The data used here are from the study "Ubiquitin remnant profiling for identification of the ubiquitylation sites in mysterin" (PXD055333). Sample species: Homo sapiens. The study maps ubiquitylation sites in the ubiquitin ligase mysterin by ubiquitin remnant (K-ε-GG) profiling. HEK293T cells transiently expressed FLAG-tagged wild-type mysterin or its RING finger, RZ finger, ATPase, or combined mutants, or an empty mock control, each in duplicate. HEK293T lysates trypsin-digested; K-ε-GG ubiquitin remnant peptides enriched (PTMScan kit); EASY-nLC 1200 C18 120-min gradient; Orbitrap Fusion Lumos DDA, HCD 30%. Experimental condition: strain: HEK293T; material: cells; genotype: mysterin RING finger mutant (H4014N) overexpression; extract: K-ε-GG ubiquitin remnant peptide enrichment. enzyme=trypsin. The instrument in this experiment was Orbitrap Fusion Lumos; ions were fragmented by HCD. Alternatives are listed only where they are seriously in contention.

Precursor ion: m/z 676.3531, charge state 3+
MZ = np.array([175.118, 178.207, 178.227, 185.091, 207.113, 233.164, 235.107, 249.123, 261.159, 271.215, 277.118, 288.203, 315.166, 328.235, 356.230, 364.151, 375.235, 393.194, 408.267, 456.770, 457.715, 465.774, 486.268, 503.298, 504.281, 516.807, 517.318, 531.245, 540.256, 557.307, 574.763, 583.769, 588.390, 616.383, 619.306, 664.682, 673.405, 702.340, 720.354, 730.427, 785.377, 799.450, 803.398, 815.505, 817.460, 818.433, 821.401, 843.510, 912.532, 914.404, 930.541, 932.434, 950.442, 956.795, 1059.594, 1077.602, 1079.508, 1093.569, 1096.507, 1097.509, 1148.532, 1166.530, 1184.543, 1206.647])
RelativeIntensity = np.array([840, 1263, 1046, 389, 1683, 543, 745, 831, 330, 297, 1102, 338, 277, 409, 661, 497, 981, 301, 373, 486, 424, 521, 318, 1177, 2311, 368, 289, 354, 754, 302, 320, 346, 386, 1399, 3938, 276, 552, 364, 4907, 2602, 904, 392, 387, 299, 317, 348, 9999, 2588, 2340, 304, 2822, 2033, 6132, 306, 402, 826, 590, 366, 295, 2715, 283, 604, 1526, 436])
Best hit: K(gg)LFIGGLSFETTDESLR
Reliability: 0.99
Modifications: a diglycine remnant of ubiquitin on K1; Calculated monoisotopic mass: 2026.0371 Da; Explained intensity: 86%; Backbone bonds with an ion: 15 of 16; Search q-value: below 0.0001
Annotation:
y1+: 175.12
internal-SF-CO: 207.11
internal-LF-CO: 233.16
internal-SF: 235.11
internal-FE-CO: 249.12
internal-LF: 261.16
internal-FE: 277.12
y2+: 288.20
internal-GGLS: 315.17
a2+: 328.24
b2+: 356.23
internal-SFE: 364.15
y3+: 375.24
b8-H2O++: 456.77
b8++: 465.77
b3-NH3+: 486.27
b3+: 503.30
y4+: 504.28
y9-H2O++: 540.26
y10-H2O++: 583.77
a4+: 588.39
b4+: 616.38
y5+: 619.31
b5+: 673.41
y6-H2O+: 702.34
y6+: 720.35
b6+: 730.43
y7+: 821.40
b7+: 843.51
b8-H2O+: 912.53
b8+: 930.54
y8-H2O+: 932.43
y8+: 950.44
b9-H2O+: 1059.59
b9+: 1077.60
y9-H2O+: 1079.51
y9+: 1097.51
y10-H2O+: 1166.53
y10+: 1184.54
b10+: 1206.65